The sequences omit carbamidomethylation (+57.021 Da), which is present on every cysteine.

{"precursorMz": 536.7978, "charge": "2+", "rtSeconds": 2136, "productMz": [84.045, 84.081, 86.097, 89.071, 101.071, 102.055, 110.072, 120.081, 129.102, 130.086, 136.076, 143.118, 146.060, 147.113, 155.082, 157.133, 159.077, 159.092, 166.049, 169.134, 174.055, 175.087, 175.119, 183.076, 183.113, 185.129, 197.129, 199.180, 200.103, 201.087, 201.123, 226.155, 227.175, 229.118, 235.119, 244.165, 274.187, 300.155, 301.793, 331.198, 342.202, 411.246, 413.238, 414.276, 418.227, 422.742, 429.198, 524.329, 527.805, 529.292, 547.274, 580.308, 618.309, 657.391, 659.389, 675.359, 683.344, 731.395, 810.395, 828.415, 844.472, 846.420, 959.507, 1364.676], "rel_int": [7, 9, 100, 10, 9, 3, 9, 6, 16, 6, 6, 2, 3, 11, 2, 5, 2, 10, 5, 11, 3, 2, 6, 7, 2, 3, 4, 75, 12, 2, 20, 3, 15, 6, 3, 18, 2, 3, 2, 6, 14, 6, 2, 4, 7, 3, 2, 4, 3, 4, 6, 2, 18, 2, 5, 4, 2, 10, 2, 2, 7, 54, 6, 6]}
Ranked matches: {"LIDLAESSPK": "secure"}
Calculated monoisotopic mass: 1071.5812 Da
Intensity explained: 72%
Precursor neutral mass: 1071.581 Da
Residues the ladder does not order: none
Ion assignments: [(84.045, "E-18 immonium"), (84.081, "K-17 immonium"), (86.097, "L/I immonium"), (102.055, "E immonium"), (129.102, "y1-18"), (130.086, "y1-17"), (147.113, "y1"), (157.133, "int LA-28"), (183.076, "int AE-18"), (185.129, "int LA"), (199.180, "a2"), (201.087, "int AE"), (201.123, "int ID-28"), (226.155, "y2-18"), (227.175, "b2"), (229.118, "int ID"), (244.165, "y2"), (300.155, "int DLA"), (331.198, "y3"), (342.202, "b3"), (413.238, "int IDLA"), (418.227, "y4"), (429.198, "int DLAE"), (547.274, "y5"), (618.309, "y6"), (731.395, "y7"), (828.415, "y8-18"), (846.420, "y8"), (959.507, "y9")]

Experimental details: The sample was sourced from Sordaria macrospora. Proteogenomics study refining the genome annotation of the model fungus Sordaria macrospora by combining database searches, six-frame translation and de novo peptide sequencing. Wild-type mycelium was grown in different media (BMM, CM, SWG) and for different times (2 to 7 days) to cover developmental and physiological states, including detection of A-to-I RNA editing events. Sample conditions: strain: R19027 (wild type); genotype: wild type; genome: PRJNA391581; material: mycelium; time: 7 days; medium: BMM liquid medium; method: trypsin digestion, pH 8. Protease for the digest: trypsin.